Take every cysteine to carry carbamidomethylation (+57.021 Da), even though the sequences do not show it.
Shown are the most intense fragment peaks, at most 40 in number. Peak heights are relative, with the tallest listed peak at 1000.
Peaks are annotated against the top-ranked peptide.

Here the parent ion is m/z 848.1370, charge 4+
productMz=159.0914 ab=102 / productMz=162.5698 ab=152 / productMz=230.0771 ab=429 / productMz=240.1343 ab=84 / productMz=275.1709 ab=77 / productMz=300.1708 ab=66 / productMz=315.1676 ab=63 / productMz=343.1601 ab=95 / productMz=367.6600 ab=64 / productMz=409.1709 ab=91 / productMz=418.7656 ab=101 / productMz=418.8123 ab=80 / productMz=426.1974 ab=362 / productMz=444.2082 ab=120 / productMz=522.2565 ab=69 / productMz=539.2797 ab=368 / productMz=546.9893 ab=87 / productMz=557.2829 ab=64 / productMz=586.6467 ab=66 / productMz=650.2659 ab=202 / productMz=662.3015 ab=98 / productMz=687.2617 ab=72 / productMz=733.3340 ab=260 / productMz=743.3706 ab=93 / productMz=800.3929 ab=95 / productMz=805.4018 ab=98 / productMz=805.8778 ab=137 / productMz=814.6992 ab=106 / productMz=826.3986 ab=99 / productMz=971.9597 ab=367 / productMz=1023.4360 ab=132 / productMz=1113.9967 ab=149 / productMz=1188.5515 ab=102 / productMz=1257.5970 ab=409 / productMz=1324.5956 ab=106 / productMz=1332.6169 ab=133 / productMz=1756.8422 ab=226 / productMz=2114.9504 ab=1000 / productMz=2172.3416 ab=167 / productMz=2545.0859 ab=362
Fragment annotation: 275.1709 is y2 +KQ | 662.3015 is y5 +EEE | 733.3340 is y6 +A | 1257.5970 is y11 | 1756.8422 is y15 | 971.9597 is y17^2+ +GE | 2114.9504 is y19 +GD | 230.0771 is b2 +DN | 343.1601 is b3 +L | 444.2082 is b4 +T | 557.2829 is b5 +L | 743.3706 is b6 +W | 1332.6169 is b12 | 805.4018 is y14-H2O^2+ | 805.8778 is y14-NH3^2+ | 426.1974 is b4-H2O | 539.2797 is b5-H2O | 826.3986 is b7-H2O | 315.1676 is a3 | 300.1708 is int. LW | 159.0914 is Imm-W
Best hit: DNLTLWTSDTQGDGEEQNKPALQDAEEEKQ [90%]
Modifications: none | Elemental formula: C140H217N39O59 | Intensity explained: 67% | Cleavages seen: 13 of 29 | Precursor neutral mass: 3388.519 Da | Stretches of unproven order: D1-N2, T7-Q11, G14-E15, E16-K19, P20-D24, K29-Q30

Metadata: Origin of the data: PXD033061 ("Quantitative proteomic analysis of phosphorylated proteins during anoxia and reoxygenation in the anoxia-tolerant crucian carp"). Sampled organism(s): Carassius carassius. Experimental condition: material: brain; extract: phosphopeptides (TiO2 enrichment). Protein cleavage by trypsin. Measurements were performed with Q Exactive as the instrument.